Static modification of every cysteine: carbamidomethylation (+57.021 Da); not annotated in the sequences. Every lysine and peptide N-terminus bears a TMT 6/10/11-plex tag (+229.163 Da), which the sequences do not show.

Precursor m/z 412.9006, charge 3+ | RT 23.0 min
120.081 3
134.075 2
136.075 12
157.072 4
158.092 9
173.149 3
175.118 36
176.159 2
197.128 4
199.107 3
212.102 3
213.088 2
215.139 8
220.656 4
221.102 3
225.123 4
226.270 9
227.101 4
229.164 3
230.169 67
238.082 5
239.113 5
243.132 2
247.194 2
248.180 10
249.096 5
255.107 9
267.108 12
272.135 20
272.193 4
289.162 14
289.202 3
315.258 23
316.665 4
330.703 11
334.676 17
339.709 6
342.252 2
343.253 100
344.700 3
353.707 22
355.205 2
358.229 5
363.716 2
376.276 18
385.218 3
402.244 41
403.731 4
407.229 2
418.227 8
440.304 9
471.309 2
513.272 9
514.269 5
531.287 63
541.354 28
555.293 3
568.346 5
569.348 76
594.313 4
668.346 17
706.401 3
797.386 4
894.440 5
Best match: LPEHEINR
Estimated confidence: very strong
Lower-ranked matches: none close
Molecular formula: C51[13C]4H90N15[15N]O16
Mass error: -2.1 ppm
Explained intensity: 79%
Cleavages seen: 7 of 7
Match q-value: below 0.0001
Source protein: Striatin (STRN, O43815)
Organism: Homo sapiens
Precursor neutral mass: 1235.680 Da
Residues the ladder does not order: none
Matched peaks: 158.09 is y1-NH3; 175.12 is y1; 199.11 is internal PE-CO; 215.14 is internal EI-CO; 225.12 is internal EI-H2O; 227.10 is internal PE; 230.17 is whole tag; 239.11 is internal EH-CO; 243.13 is internal EI; 249.10 is internal EH-H2O; 267.11 is internal EH; 272.14 is y2-NH3; 289.16 is y2; 315.26 is a1; 334.68 is y5++; 343.25 is b1; 344.70 is b4-H2O++; 353.71 is b4++; 385.22 is y3-NH3; 402.24 is y3; 418.23 is b5++; 440.30 is b2; 513.27 is y4-H2O; 531.29 is y4; 541.35 is a3; 569.35 is b3; 668.35 is y5; 706.40 is b4; 797.39 is y6; 894.44 is y7

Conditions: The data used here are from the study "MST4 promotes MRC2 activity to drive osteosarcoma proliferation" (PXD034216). Source species: Homo sapiens. The sample: strain: SaOS-2; material: osteosarcoma cells; tmt mix: MST4 overexpression and empty vector control, three replicates each. The protease here was trypsin. Peptides were fragmented with HCD and the spectra were recorded on Orbitrap Fusion.